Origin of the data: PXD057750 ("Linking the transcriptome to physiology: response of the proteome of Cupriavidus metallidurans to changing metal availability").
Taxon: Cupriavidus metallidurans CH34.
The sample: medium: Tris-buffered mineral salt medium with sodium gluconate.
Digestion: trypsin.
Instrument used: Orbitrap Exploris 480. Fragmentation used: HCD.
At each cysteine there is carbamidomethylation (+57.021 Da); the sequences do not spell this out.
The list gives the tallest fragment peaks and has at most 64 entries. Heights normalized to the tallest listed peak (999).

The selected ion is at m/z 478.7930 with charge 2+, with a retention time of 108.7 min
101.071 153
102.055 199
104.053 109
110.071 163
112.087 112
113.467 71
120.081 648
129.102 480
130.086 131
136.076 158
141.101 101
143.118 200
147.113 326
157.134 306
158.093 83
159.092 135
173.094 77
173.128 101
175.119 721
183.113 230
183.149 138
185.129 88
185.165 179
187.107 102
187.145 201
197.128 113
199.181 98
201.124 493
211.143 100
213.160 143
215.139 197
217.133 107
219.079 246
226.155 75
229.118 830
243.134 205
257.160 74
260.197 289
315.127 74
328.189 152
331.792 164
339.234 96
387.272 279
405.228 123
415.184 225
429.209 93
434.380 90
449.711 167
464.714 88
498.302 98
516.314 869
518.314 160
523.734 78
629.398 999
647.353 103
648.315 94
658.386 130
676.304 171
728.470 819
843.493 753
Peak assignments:
175.12 → y1
387.27 → y3
516.31 → y4
629.40 → y5
728.47 → y6
843.49 → y7
229.12 → b2
328.19 → b3
158.09 → y1-NH3
257.16 → y2-NH3
498.30 → y4-H2O
201.12 → a2
185.17 → internal VL-CO
213.16 → internal VL
215.14 → internal LE-CO
243.13 → internal LE
102.06 → imm E
112.09 → imm R-NH3
Interpretation: LDVLELVR
P(correct): 99%
Formula: C43H77N11O13
Monoisotopic mass: 955.5702 Da
Explained intensity: 51%
Bond coverage: 6 of 7
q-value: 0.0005
Protein match: ABC-type dipeptide/oligopeptide/nickel transport system, substrate binding protein (dppA, Q1LEI6)
Protein's organism: Cupriavidus metallidurans